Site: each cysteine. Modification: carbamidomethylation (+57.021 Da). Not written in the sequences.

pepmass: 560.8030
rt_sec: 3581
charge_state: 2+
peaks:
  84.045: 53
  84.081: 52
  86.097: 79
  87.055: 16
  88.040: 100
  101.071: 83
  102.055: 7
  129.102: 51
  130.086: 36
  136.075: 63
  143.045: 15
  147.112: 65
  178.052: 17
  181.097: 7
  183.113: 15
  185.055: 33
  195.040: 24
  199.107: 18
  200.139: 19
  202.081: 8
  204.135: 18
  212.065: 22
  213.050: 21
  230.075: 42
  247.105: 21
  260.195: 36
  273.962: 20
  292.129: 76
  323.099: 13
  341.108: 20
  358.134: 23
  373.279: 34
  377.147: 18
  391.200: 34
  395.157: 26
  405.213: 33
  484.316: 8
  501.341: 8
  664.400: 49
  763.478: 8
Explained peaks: 147.112 y(1) +K, 260.195 y(2) +L, 373.279 y(3) +I, 501.341 y(4) +Q, 664.400 y(5) +Y, 763.478 y(6) +V, 230.075 b(2) +DN, 358.134 b(3) +Q, 129.102 y(1)-H2O, 130.086 y(1)-NH3, 484.316 y(4)-NH3, 212.065 b(2)-H2O, 213.050 b(2)-NH3, 341.108 b(3)-NH3, 88.040 a(1), 202.081 a(2), 292.129 internal YQ, 405.213 internal YQI, 84.045 immonium Q-NH3, 84.081 immonium K-NH3, 86.097 immonium L/I, 87.055 immonium N, 101.071 immonium Q, 136.075 immonium Y
Assignment: DNQVYQILK
Posterior probability: 99%
PTMs: none | Calculated monoisotopic mass: 1119.5924 Da | Bond coverage: 7 of 8 | Protein match: 2,3-bisphosphoglycerate-independent phosphoglycerate mutase (PGAM, Q38AH1) | Protein positions: 138-146 | Organism: Trypanosoma brucei | Order taken from the database: D1-N2

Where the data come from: Source species: Trypanosoma brucei. The study asks which peptidases bloodstream Trypanosoma brucei release, since these generate the oligopeptide quorum-sensing signal that drives stumpy-form differentiation. Proteins released into serum-free medium by slender forms, stumpy forms and stumpy forms 3 h or 6 h into differentiation were analysed in biological triplicate. Candidate peptidases were then tested by inducible overexpression and knockout in mouse infections. Sample conditions: material: culture supernatant (released proteins); medium: Creek's Minimal Medium without serum; time: stumpy form; extract: acetone-precipitated protein, in-gel trypsin digest. enzyme=trypsin. Analysis was carried out on Q Exactive.